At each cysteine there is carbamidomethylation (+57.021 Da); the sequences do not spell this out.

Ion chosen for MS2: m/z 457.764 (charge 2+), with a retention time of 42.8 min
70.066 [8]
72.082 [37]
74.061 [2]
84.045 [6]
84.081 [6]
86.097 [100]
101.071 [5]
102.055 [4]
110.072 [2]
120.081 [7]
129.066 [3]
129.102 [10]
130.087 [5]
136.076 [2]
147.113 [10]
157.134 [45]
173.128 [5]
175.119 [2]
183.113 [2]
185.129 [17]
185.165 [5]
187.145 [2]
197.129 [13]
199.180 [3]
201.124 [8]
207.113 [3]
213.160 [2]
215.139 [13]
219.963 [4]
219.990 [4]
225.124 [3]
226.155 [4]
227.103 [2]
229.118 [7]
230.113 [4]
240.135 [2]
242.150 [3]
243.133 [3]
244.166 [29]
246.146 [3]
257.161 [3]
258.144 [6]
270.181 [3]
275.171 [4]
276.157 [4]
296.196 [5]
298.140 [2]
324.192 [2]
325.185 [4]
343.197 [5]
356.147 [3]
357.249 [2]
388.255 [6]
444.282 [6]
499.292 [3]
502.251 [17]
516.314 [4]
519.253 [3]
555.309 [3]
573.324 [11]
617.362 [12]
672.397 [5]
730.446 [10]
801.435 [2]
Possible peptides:
  ISLVPEEK 0.98
Modifications: none | Formula: C41H71N9O14 | Calculated mass: 913.5120 Da | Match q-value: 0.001 | Protein match: Integrin alpha-PS2 (if, P12080)
Annotation: 86.097 (imm L/I); 72.082 (imm V); 502.251 (y4+); 129.102 (y1-H2O+); 147.113 (y1+); 201.124 (b2+); 70.066 (imm P); 258.144 (y2-H2O+); 84.045 (imm E-H2O); 84.081 (imm K-NH3); 296.196 (b3-H2O+); 173.128 (a2+); 130.087 (y1-NH3+); 102.055 (imm E); 276.157 (y2+); 356.147 (int. PEE); 801.435 (y7+); 183.113 (b2-H2O+)

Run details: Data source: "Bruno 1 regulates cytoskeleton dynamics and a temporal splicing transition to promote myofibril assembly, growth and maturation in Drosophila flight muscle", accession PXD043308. Material from Drosophila melanogaster was analysed. Sample details: material: flight muscle. The digestion used trypsin. How were the spectra acquired? On Q Exactive HF, using HCD.